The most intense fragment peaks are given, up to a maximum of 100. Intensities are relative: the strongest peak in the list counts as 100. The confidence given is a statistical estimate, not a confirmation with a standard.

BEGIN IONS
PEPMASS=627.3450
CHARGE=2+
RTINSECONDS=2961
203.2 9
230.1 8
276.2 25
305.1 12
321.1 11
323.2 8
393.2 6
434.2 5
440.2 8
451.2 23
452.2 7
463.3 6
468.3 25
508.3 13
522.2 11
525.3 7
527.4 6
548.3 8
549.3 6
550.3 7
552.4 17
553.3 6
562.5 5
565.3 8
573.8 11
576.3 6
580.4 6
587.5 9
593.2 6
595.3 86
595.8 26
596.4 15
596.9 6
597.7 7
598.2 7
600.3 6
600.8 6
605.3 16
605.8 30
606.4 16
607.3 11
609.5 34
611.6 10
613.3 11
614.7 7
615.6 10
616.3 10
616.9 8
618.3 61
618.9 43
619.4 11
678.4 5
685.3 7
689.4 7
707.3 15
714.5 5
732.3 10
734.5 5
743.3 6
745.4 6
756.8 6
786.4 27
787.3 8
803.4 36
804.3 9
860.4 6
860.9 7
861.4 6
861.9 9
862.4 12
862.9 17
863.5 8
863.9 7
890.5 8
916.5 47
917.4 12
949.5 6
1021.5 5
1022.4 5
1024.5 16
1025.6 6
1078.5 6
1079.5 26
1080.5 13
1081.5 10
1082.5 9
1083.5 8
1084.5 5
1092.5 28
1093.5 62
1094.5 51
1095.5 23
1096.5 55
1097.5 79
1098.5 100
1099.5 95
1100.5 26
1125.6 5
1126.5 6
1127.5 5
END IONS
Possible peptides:
1) [TMTpro]-YYTALYR (prob. 90%)
Modifications: a TMTpro tag on the N-terminus | Intensity explained: 23% | From protein: CCAAT/enhancer-binding protein zeta (CEBPZ, Q03701) | Taxon: Homo sapiens | Neutral mass: 1252.675 Da | Residues whose order the peaks leave open: Y2-T3
Assigned peaks: 321.1 y2-NH3; 434.2 y3-NH3; 440.2 a1; 451.2 y3; 452.2 y3 isotope; 468.3 b1; 522.2 y4; 605.3 y5-H2O; 606.4 y5-NH3; 613.3 b2-H2O; 618.3 precursor-H2O^2+; 714.5 b3-H2O; 732.3 b3; 786.4 y6; 787.3 y6 isotope; 803.4 b4; 804.3 b4 isotope; 916.5 b5; 917.4 b5 isotope; 1079.5 b6; 1080.5 b6 isotope

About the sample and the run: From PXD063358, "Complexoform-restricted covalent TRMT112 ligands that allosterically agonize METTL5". The sample is from Homo sapiens. The sample: strain: Ramos; material: cells; extract: streptavidin enrichment of probe-labelled proteins (protein-directed ABPP); method: TMT multiplex, MS3, Orbitrap; multiplexed conditions: DMSO or competitors FWG-1A, FWG-1B, FWG-2A, FWG-2B (50 µM, 3 h) followed by alkyne probes FWG-3A, FWG-3B, FWG-4A, FWG-4B (10 µM, 1 h); fraction: 10. The digesting enzyme was trypsin. Fragmentation method: CID. Low-resolution MS/MS; allow 0.5 m/z on fragment masses.